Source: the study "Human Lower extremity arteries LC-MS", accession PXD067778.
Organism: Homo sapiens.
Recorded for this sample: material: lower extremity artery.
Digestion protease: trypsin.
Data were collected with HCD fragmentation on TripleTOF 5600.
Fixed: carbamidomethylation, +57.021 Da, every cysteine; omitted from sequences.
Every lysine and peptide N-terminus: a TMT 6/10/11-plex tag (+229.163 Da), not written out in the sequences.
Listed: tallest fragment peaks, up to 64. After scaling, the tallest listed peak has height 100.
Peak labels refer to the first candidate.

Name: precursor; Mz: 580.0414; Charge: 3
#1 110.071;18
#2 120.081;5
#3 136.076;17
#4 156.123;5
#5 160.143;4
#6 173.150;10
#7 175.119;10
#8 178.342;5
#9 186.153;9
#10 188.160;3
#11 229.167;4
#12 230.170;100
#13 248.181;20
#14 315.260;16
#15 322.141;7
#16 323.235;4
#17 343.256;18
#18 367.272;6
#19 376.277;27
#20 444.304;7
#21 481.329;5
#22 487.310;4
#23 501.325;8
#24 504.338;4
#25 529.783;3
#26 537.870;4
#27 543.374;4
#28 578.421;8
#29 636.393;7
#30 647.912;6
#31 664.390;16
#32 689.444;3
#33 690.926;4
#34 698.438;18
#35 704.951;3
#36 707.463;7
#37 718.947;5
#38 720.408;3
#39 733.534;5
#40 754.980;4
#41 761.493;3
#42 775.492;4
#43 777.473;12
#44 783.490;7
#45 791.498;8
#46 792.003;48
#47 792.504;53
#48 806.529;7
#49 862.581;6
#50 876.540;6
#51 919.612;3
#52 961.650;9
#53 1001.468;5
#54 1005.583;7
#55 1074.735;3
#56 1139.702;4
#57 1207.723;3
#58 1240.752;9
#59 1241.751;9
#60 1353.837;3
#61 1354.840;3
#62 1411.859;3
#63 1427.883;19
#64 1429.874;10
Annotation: imm(Y) (136.08), intact tag (230.17), a1 (315.26), internal-TGY (322.14), b1 (343.26), y2++ (367.27), y1 (376.28), b2 (444.30), y4++ (481.33), b3 (501.33), y5++ (537.87), a4 (636.39), y7++ (647.91), b4 (664.39), y8++ (698.44), y2 (733.53), b5 (777.47), y3 (862.58), b6 (876.54), y4 (961.65), b7 (1005.58), y5 (1074.74)
Assignment: ITGYIVEKK
Estimated probability: 0.99
Could also be: n/a
PTMs: only the fixed ones | Calculated monoisotopic mass: 1737.1009 Da | Error: +0.8 ppm | Share of listed intensity explained: 47% | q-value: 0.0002 | From protein: Titin (TTN, Q8WZ42) | Organism: Homo sapiens | Precursor neutral mass: 1737.102 Da